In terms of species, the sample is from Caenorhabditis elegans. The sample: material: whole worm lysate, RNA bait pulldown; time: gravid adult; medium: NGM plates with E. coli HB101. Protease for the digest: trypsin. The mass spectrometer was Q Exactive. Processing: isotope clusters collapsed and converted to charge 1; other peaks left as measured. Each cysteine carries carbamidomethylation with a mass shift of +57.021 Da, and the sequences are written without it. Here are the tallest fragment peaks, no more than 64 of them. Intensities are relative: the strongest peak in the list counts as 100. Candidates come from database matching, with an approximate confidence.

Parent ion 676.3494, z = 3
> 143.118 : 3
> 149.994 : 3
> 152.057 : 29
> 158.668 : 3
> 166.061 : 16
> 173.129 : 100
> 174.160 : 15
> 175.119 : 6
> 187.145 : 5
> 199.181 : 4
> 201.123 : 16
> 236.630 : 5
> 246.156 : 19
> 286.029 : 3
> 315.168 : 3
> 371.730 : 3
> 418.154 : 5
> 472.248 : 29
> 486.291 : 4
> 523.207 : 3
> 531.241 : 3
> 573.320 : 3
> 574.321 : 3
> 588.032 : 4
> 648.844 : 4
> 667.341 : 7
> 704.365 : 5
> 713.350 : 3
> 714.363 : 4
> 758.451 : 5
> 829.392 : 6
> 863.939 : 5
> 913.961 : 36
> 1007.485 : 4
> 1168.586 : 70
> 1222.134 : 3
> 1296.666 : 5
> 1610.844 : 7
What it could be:
#1 SITDSNIKPELDEIPEAR, good, 90%
Mods: none
Elemental formula: C86H143N23O33
Monoisotopic mass: 2026.0219 Da
Error: +2.2 ppm
Bonds covered: 7 of 17
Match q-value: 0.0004
Order taken from the database: S1-I2, T3-D4, S5-I7, P9-I14, P15-E16
What each peak is: 173.129: a2; 175.119: y1; 201.123: b2; 236.630: y4(2+); 246.156: y2; 315.168: SNI internal; 418.154: TDSN internal; 472.248: y4; 648.844: y11(2+); 713.350: b7-18; 913.961: y16(2+); 1168.586: y10; 1296.666: y11; 1610.844: y14